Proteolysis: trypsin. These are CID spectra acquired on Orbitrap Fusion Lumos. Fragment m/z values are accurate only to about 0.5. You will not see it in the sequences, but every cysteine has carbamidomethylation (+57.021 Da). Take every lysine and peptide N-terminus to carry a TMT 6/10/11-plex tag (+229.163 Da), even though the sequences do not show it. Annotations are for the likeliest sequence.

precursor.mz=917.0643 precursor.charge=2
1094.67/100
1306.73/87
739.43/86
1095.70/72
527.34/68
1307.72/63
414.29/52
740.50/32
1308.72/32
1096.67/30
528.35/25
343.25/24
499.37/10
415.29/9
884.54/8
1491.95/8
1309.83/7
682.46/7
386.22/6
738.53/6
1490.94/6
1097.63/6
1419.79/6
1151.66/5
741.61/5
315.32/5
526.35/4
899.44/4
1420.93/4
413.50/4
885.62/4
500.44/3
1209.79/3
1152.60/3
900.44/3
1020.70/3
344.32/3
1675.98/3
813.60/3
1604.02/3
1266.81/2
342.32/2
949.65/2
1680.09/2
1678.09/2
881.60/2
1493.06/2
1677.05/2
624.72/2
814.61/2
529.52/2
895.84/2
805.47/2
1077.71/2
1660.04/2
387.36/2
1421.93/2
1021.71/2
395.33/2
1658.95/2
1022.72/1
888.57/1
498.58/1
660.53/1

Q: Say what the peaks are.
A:
315.32 → a1
343.25 → b1
386.22 → a2
414.29 → b2
415.29 → b2+i
499.37 → a3
527.34 → b3
528.35 → b3+i
682.46 → y6
739.43 → b5
740.50 → b5+i
813.60 → y7
884.54 → y8
885.62 → y8+i
949.65 → b7
1020.70 → b8
1021.71 → b8+i
1094.67 → y10
1095.70 → y10+i
1151.66 → b9
1152.60 → b9+i
1209.79 → y11
1306.73 → y12
1307.72 → y12+i
1419.79 → y13
1420.93 → y13+i
1490.94 → y14

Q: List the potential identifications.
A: LAIPDPIAMPALLLR (confident)

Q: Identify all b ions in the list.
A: b1, b2, b3, b5, b7, b8 and b9.

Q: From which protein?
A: Nitrate import ATP-binding protein NrtC (nrtC, P38045), residues 398 to 412.

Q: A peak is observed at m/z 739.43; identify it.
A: The peak at m/z 739.43 is the ion b5, which here means the first 5 residues (LAIPD), charge 1+.

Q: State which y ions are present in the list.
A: y6, y7, y8, y10, y11, y12, y13 and y14.